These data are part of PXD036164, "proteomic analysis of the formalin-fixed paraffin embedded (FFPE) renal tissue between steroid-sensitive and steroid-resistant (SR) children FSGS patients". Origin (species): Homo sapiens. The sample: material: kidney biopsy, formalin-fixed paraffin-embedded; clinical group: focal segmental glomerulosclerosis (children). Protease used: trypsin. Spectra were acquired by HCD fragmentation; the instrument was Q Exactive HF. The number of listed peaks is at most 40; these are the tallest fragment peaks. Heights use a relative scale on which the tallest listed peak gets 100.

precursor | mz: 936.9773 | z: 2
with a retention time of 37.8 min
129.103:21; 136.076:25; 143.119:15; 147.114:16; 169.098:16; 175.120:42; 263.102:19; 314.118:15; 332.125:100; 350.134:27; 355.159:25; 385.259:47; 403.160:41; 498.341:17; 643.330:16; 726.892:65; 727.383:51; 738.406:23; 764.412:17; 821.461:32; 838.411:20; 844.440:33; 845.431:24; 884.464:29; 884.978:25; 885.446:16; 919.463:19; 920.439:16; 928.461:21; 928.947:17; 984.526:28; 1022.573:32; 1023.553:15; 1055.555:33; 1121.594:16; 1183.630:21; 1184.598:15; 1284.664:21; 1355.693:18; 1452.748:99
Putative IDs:
- [Formyl]-SFSAPATQAYGHEIPLR, 85%
Modified residues: formylation on the N-terminus
Monoisotopic mass: 1871.9166 Da
Intensity explained: 59%
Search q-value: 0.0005
Residues the ladder does not order: S1-F2, G11-E13, P15-L16
Identified fragments: {"Imm-Y": 136.076, "int. AP": 169.098, "y1": 175.120, "b2": 263.102, "b3-H2O": 332.125, "b3": 350.134, "y3": 385.259, "b4-H2O": 403.160, "y4": 498.341, "y13^2": 726.892, "y7": 821.461, "parent-NH3^2": 928.461, "y8": 984.526, "y9": 1055.555, "y10": 1183.630, "y11": 1284.664, "y12": 1355.693, "y13": 1452.748}